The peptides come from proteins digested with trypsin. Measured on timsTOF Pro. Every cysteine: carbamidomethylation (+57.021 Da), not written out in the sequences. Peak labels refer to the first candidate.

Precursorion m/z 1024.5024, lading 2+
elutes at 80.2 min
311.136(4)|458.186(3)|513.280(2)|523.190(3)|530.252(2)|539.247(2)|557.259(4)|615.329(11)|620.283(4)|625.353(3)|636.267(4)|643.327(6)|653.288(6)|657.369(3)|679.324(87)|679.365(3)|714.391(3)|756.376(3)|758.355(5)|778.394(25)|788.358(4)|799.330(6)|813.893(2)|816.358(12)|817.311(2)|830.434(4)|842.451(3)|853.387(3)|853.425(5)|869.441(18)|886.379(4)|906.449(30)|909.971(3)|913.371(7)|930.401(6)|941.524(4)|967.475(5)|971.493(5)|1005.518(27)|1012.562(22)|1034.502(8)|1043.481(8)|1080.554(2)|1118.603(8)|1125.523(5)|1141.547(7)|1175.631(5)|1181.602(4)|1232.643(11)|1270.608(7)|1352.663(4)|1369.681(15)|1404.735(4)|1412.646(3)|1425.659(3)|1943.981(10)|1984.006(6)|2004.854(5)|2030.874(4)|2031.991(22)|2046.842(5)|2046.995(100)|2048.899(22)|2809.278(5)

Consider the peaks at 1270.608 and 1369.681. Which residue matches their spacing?
Peak-to-peak difference 99.073; matches valine (V), residue mass 99.068.

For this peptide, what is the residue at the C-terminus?
R, arginine.

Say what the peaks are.
y5+ 679.324; y6+ 778.394; y7+ 906.449; y8+ 1005.518; y9+ 1118.603; y10+ 1232.643; y14++ 869.441; b2+ 311.136; b4+ 539.247; b5+ 653.288; b6+ 816.358; b7+ 930.401; b8+ 1043.481; b10+ 1270.608; b11+ 1369.681; y5-CH4SO+ 615.329; y6-CH4SO+ 714.391; y7-CH4SO+ 842.451; y8-CH4SO+ 941.524; b5-NH3+ 636.267; b6-NH3+ 799.330; b7-NH3+ 913.371; b9-NH3+ 1125.523; b11-NH3+ 1352.663; a6+ 788.358

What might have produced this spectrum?
FYIDNYNIVQVPM[Oxidation]M[Oxidation]LR - near certain
Likely co-fragmented peptide: ISDIDVDLYPVENDVIVK (2+, m/z 1023.53): b6+ 643.327; b7+ 758.355; y9+ 1012.562; b9+ 1034.502; y10+ 1175.631